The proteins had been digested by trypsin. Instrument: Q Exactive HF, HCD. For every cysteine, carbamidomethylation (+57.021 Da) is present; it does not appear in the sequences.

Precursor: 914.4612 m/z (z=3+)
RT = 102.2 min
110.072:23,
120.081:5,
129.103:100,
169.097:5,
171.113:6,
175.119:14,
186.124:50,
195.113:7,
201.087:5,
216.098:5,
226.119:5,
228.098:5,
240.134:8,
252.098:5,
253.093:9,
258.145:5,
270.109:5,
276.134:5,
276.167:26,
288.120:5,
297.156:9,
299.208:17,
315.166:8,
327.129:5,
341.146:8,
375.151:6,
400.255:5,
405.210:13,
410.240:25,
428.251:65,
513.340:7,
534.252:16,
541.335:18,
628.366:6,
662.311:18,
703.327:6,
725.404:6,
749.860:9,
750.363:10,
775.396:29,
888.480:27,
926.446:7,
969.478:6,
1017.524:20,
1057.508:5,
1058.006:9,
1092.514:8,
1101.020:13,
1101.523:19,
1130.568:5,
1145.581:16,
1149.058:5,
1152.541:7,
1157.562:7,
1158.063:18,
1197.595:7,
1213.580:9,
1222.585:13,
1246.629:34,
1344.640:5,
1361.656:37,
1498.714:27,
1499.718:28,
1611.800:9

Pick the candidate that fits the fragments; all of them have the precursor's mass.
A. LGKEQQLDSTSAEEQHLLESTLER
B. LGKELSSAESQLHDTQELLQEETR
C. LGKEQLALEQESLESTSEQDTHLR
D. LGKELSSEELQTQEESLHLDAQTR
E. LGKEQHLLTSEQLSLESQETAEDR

The answer is B. In terms of matched b and y ions, the counts are 5 for A, 23 for B, 5 for C, 10 for D and 5 for E.

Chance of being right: 99%
Annotated peaks:
ion	m/z
Imm-H	110.072
b2+	171.113
y1+	175.119
internal GK	186.124
internal AE	201.087
internal SQ	216.098
internal KE-H2O	240.134
internal HD	253.093
internal KE	258.145
internal SAE-H2O	270.109
y2+	276.167
internal SAE	288.120
internal GKE-H2O	297.156
b3+	299.208
internal GKE	315.166
internal SSAE	375.151
a4+	400.255
y3+	405.210
b4-H2O+	410.240
b4+	428.251
a5+	513.340
y4+	534.252
b5+	541.335
b6+	628.366
y5+	662.311
y12++	749.860
y12++ 13C	750.363
y6+	775.396
y7+	888.480
y8+	1017.524
y18++	1057.508
y18++ 13C	1058.006
y19-NH3++	1092.514
y19++	1101.020
y19++ 13C	1101.523
b11+	1130.568
y9+	1145.581
y20-NH3++	1149.058
y20++	1157.562
y20++ 13C	1158.063
y21-NH3++	1213.580
y10+	1246.629
y11-NH3+	1344.640
y11+	1361.656
y12+	1498.714
y12+ 13C	1499.718
y13+	1611.800